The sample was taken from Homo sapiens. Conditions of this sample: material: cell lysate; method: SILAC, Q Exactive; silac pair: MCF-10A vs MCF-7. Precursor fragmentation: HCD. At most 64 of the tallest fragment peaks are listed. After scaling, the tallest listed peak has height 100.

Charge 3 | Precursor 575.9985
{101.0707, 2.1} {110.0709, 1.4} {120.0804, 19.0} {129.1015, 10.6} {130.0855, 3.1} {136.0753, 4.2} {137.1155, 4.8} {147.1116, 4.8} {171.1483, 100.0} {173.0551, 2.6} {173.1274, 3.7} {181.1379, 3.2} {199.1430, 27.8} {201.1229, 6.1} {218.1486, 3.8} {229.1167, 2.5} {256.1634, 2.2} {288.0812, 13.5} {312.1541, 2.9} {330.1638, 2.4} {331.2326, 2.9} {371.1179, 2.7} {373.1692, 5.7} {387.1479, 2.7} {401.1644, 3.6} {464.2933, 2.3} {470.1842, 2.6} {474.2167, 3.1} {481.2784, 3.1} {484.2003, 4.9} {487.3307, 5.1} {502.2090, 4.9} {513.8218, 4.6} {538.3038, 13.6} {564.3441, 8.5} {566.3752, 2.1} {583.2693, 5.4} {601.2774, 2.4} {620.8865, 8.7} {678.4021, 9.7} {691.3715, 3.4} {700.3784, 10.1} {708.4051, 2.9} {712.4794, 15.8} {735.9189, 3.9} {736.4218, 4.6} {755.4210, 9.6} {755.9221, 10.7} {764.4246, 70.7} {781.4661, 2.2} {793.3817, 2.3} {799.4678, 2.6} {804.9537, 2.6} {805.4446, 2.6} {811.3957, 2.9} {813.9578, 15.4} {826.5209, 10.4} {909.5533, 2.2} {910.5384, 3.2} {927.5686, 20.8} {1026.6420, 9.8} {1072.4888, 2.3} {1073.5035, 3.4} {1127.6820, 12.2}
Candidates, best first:
- VVGDDLTVTNPKRIAK (almost certain)
Monoisotopic mass: 1724.9785 Da
Source protein: Alpha-enolase (ENO1, P06733)
Position in protein: 315-330
Organism: Homo sapiens
Precursor neutral mass: 1724.974 Da
Order not shown by the fragments: P11-K12
Peak labels: 129.1015 -> y1-18, 130.0855 -> y1-17, 147.1116 -> y1, 171.1483 -> a2, 173.0551 -> int(GD), 199.1430 -> b2, 201.1229 -> y2-17, 218.1486 -> y2, 229.1167 -> int(DL), 256.1634 -> b3, 288.0812 -> int(GDD), 312.1541 -> int(DLT-18), 330.1638 -> int(DLT), 331.2326 -> y3, 387.1479 -> int(VGDD), 401.1644 -> int(GDDL), 487.3307 -> y4, 513.8218 -> y9^2+, 564.3441 -> y10^2+, 566.3752 -> int(PKRIA), 620.8865 -> y11^2+, 678.4021 -> y12^2+, 712.4794 -> y6, 735.9189 -> y13^2+, 736.4218 -> y13^2+ 13C, 755.4210 -> y14-18^2+, 755.9221 -> y14-18^2+ 13C, 764.4246 -> y14^2+, 804.9537 -> y15-18^2+, 805.4446 -> y15-17^2+, 813.9578 -> y15^2+, 826.5209 -> y7, 909.5533 -> y8-18, 910.5384 -> y8-17, 927.5686 -> y8, 1026.6420 -> y9, 1127.6820 -> y10